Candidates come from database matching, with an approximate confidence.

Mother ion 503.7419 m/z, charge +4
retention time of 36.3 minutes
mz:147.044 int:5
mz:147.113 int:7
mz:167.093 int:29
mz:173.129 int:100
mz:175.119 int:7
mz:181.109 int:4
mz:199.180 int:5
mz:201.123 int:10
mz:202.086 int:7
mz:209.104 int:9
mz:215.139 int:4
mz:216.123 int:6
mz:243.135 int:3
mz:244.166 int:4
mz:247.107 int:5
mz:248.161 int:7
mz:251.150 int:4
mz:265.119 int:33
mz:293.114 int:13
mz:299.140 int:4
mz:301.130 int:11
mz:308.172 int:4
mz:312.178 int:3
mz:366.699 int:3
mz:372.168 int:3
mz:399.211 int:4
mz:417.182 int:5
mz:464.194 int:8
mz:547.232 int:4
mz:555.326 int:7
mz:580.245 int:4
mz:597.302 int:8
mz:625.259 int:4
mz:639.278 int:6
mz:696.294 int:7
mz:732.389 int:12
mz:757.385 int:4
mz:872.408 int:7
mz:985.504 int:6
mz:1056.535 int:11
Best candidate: SIYEYYHALDSDH[Carbamidomethyl]LTK [70%]; or anything else [30%]
Observed mass: 2010.938 Da
Matched peaks:
mz,ion
147.113,y1
173.129,a2
181.109,int. HA-CO
201.123,b2
209.104,int. HA
215.139,int. LT
248.161,y2
265.119,int. YE-CO
293.114,int. YE
301.130,int. YH
308.172,int. H[Carbamidomethyl]L
372.168,int. YHA
464.194,int. YYH
555.326,y4
597.302,y10++
757.385,y6
872.408,y7
985.504,y8
1056.535,y9

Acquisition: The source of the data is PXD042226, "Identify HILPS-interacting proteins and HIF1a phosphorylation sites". Taxonomy: Homo sapiens. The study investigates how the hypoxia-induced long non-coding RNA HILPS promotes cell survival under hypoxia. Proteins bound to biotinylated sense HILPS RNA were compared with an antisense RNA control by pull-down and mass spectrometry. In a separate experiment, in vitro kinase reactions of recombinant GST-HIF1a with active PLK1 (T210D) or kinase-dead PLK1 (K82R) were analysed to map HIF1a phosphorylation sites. Digest: trypsin. Instrument used: Q Exactive. Fragmentation used: HCD.